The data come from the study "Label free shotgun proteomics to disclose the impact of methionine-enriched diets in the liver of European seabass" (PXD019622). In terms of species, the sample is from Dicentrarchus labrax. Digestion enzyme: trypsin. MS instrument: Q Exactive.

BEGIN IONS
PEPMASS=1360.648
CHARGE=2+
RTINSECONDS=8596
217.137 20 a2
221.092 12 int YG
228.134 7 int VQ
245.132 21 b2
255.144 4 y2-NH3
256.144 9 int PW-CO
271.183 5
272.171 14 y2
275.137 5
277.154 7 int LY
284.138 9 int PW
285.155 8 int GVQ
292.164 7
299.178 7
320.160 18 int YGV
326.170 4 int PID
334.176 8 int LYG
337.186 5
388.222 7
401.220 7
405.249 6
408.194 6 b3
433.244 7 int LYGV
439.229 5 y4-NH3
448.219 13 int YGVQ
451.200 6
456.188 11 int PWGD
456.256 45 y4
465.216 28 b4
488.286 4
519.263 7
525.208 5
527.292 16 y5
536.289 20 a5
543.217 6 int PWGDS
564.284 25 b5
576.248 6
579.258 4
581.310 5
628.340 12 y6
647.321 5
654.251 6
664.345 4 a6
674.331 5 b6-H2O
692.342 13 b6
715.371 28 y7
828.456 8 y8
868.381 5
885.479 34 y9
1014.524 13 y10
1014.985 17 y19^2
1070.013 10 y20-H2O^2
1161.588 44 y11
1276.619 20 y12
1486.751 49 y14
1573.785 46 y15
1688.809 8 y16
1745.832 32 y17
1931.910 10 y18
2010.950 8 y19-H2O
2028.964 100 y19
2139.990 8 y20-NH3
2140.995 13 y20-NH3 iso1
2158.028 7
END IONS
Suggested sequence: MLYGVQPWGDSPIDFEGLSTAPSPR (90%)
Modified residues: none
Formula: C123H182N30O38S
Calculated mass: 2719.2952 Da
Intensity explained: 88%
Cleavages seen: 20 of 24
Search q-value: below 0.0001
Protein: acetyl-CoA carboxylase (acaca, A0A8C4HG19)
Organism: Dicentrarchus labrax
Observed mass: 2719.281 Da